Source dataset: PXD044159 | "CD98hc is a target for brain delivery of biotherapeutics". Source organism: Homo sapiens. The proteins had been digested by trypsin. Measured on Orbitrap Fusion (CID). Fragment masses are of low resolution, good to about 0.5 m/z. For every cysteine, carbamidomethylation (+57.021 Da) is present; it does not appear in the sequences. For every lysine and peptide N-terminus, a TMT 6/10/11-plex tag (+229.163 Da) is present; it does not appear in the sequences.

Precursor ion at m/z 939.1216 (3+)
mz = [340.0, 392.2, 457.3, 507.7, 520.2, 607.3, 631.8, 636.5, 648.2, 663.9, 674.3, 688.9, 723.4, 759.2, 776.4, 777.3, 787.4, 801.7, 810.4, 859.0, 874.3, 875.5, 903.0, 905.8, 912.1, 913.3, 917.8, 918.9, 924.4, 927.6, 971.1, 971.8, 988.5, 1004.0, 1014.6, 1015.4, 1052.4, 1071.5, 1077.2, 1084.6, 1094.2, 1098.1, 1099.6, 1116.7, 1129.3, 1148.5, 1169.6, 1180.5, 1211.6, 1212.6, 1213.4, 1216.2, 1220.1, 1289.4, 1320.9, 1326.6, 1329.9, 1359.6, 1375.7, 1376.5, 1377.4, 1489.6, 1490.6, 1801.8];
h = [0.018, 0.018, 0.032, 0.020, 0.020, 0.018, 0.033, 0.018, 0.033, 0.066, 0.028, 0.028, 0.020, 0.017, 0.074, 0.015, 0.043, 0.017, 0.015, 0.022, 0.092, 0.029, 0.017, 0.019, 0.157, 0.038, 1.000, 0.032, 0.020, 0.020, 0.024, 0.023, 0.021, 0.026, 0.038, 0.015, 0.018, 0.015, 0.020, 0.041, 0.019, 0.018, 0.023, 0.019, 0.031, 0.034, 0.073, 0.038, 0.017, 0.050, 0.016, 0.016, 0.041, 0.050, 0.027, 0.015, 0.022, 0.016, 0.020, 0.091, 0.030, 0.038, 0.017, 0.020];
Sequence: M(+15.99)TPVLSPQNLLSCDTHQQQGCR 90%; or MTP(+15.99)VLSPQNLLSCDTHQQQGCR 5%
The site of the modification is ambiguous.
Modified residues: oxidation on M1
Formula: C112[13C]4H192N35[15N]O39S3
Theoretical neutral mass: 2814.3414 Da
Precursor error: +0.6 ppm
Bonds covered: 17 of 21
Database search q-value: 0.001
From protein: Tubulointerstitial nephritis antigen-like (TINAGL1, Q9GZM7)
Protein positions: 250-271
Termini: one end was not made by the enzyme
Fragment assignments, taking the likeliest candidate:
457.3 → y7(2+)
507.7 → y8(2+)
520.2 → y4
648.2 → y5
674.3 → b4
688.9 → y11(2+)
776.4 → y6
777.3 → y6+i
787.4 → b5
859.0 → y14(2+)
874.3 → b6
875.5 → b6+i
971.8 → y16(2+)
1084.6 → b17(2+)
1099.6 → b8
1129.3 → y9
1148.5 → b18(2+)
1169.6 → y20(2+)
1212.6 → b19(2+)
1220.1 → y21(2+)
1289.4 → y10
1320.9 → b21(2+)
1376.5 → y11
1377.4 → y11+i
1489.6 → y12
1490.6 → y12+i
1801.8 → b14